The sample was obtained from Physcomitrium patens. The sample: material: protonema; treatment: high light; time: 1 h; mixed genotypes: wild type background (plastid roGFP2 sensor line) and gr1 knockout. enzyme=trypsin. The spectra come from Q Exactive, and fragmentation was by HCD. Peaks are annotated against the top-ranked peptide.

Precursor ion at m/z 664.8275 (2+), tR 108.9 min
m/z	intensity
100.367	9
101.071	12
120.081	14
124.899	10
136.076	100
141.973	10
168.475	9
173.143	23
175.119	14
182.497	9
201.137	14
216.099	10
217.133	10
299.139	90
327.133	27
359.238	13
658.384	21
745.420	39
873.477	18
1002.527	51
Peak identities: y1+ +R = 175.12; y3+ +AL = 359.24; y6+ +GLE = 658.38; y7+ +S = 745.42; y8+ +Q = 873.48; y9+ +E = 1002.53; b2+ +YY = 327.13; a2+ = 299.14; int. QS = 216.10; imm(Q) = 101.07; imm(Y) = 136.08
Putative peptide: YYEQSGLEALR, 99%
Mods: none; Calculated monoisotopic mass: 1327.6408 Da; Share of listed intensity explained: 79%; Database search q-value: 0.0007; From protein: Red chlorophyll catabolite reductase (LOC112292462, A0A2K1JBT6); Species: Physcomitrium patens; Precursor neutral mass: 1327.640 Da; Order not fixed by the main ion series: G6-E8, A9-L10